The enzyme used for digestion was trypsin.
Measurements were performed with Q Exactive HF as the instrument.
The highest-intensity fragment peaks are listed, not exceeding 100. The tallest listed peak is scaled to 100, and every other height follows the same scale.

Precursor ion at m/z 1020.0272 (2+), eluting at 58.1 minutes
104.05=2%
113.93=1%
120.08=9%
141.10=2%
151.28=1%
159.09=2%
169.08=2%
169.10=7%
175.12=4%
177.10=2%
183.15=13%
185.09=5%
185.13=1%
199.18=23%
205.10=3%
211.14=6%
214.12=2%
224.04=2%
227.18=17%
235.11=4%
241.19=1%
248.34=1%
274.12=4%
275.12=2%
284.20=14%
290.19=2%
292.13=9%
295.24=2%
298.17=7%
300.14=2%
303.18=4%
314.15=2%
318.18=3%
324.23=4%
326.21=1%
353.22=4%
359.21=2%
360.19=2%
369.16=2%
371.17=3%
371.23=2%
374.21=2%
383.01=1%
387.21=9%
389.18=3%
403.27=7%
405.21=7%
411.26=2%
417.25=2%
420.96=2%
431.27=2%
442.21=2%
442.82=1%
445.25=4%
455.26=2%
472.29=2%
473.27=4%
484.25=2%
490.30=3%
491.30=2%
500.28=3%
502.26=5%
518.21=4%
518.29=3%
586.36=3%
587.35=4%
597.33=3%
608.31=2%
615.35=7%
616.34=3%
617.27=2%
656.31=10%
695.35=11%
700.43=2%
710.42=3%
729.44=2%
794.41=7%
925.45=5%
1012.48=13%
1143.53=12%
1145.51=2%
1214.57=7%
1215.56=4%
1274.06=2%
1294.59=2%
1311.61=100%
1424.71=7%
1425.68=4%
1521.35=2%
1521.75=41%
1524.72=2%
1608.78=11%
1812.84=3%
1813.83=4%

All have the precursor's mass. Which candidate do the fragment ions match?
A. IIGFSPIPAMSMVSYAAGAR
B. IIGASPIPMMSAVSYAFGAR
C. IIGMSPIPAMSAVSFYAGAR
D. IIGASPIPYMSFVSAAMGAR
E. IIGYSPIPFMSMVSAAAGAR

Best fit: A

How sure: secure, 99%
Annotated peaks: [(104.05, "Imm-M"), (120.08, "Imm-F"), (141.10, "PA-CO internal"), (169.10, "PA internal"), (175.12, "y1"), (177.10, "GF-CO internal"), (183.15, "PI-CO internal"), (185.09, "SP internal"), (199.18, "a2"), (205.10, "GF internal"), (211.14, "PI internal"), (227.18, "b2"), (235.11, "FS internal"), (274.12, "GFS-H2O internal"), (284.20, "b3"), (292.13, "GFS internal"), (298.17, "SPI internal"), (300.14, "PAM internal"), (303.18, "y3"), (318.18, "IGF internal"), (374.21, "y4"), (389.18, "GFSP internal"), (403.27, "a4"), (405.21, "IGFS internal"), (431.27, "b4"), (445.25, "y5"), (490.30, "a5"), (500.28, "b5-H2O"), (518.21, "PAMSM internal"), (518.29, "b5"), (587.35, "a6"), (597.33, "b6-H2O"), (608.31, "y6"), (615.35, "b6"), (656.31, "y13++"), (695.35, "y7"), (710.42, "b7-H2O"), (794.41, "y8"), (925.45, "y9"), (1012.48, "y10"), (1143.53, "y11"), (1214.57, "y12"), (1294.59, "y13-NH3"), (1311.61, "y13"), (1424.71, "y14"), (1521.75, "y15"), (1608.78, "y16"), (1812.84, "y18"), (1813.83, "y18 iso1")]